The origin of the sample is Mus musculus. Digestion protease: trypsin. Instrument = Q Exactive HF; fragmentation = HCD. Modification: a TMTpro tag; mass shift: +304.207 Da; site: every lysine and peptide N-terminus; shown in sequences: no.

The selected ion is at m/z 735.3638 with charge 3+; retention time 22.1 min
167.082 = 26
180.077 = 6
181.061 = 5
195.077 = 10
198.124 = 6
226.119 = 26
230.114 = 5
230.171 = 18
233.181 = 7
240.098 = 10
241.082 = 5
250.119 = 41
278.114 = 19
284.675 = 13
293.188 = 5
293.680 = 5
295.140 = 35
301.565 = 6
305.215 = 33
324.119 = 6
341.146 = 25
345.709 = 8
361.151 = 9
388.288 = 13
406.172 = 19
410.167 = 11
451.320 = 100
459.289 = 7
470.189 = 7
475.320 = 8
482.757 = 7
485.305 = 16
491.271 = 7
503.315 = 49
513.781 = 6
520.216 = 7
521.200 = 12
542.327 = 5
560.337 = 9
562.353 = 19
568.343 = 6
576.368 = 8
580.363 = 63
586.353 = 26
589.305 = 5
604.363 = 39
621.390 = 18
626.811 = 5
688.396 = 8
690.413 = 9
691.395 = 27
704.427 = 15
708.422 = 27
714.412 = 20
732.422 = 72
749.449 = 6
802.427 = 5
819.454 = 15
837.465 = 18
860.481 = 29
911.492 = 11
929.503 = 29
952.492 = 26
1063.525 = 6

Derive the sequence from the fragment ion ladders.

The precursor m/z of 735.3638 at charge 3+ translates to a neutral mass of 2203.070 Da.

For the y series, read from the C-terminus and start from water plus a proton (19.018):
y1 451.320: +432.302 = K(+304.21)
y2 580.363: +129.043 = E
y3 708.422: +128.059 = Q
y4 837.465: +129.043 = E
y5 952.492: +115.027 = D
What is left from the last y ion to MH+: 1251.58 = a gap, left open

Start at 1.007 (a proton) and follow the b series from the N-terminus:
b2 503.315: +502.308 = a gap consistent with P + T, after taking off the terminal +304.21
b3 604.363: +101.048 = T
b4 732.422: +128.059 = Q
b5 860.481: +128.059 = Q

Between the cleavages of b 860.481 and y 952.492, by the precursor mass: 392.11 = a gap, left open

Together the steps give [502.308]TQQ[392.11]DEQEK, with each open stretch written as its mass.

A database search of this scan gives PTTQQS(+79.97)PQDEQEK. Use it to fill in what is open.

Gap 502.308 -> (+304.21)-PT (502.308)
Gap 392.11 -> S(+79.97)PQ (392.110)
Its calculated mass is 2203.066 Da, and the precursor gives 2203.070.

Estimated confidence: 0.99
Ion assignments: 198.124 [PQ-CO internal], 226.119 [PQ internal], 230.114 [TQ internal], 305.215 [intact tag], 341.146 [PQD internal], 345.709 [y3-H2O++], 451.320 [y1], 470.189 [PQDE internal], 475.320 [a2], 485.305 [b2-H2O], 503.315 [b2], 562.353 [y2-H2O], 576.368 [a3], 580.363 [y2], 586.353 [b3-H2O], 589.305 [y7++], 604.363 [b3], 690.413 [y3-H2O], 691.395 [y3-NH3], 704.427 [a4], 708.422 [y3], 714.412 [b4-H2O], 732.422 [b4], 819.454 [y4-H2O], 837.465 [y4], 860.481 [b5], 929.503 [b6-H3PO4], 952.492 [y5], 1063.525 [y6-NH3]